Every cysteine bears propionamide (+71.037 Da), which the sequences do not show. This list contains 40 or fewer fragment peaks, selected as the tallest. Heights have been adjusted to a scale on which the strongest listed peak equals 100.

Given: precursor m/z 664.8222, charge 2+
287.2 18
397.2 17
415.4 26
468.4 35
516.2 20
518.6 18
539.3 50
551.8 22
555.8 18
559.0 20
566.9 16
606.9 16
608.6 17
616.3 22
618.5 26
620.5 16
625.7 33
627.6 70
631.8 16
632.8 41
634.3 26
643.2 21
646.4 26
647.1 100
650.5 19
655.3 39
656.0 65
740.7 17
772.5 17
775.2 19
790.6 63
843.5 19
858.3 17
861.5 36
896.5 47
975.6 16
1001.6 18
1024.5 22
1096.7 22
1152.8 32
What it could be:
1. LTISPDYAYGATG (99%)
Modified residues: none; Molecular formula: C60H89N13O21; Theoretical neutral mass: 1327.6296 Da; Explained intensity: 42%; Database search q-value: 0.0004; Precursor neutral mass: 1327.630 Da; Specificity: one end was not made by the enzyme; Order not fixed by the main ion series: L1-I3, P5-D6, G10-A11, T12-G13
Annotation:
b4-18	397.2
b4	415.4
y5	468.4
y6	539.3
b6	627.6
precursor-18^2	656.0
b7-18	772.5
b7	790.6
b8-18	843.5
b8	861.5
y10	1001.6
b9	1024.5
y11-18	1096.7
b11	1152.8

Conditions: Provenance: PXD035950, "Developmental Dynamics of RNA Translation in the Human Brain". The sample under study is from Homo sapiens. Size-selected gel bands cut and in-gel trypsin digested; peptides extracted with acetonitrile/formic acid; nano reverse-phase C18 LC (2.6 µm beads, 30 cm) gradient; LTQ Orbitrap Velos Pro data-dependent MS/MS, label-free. The sample: material: neurons. The sample was digested using trypsin. Fragmentation: CID; instrument: LTQ Orbitrap Velos. Low-resolution MS/MS; allow 0.5 m/z on fragment masses.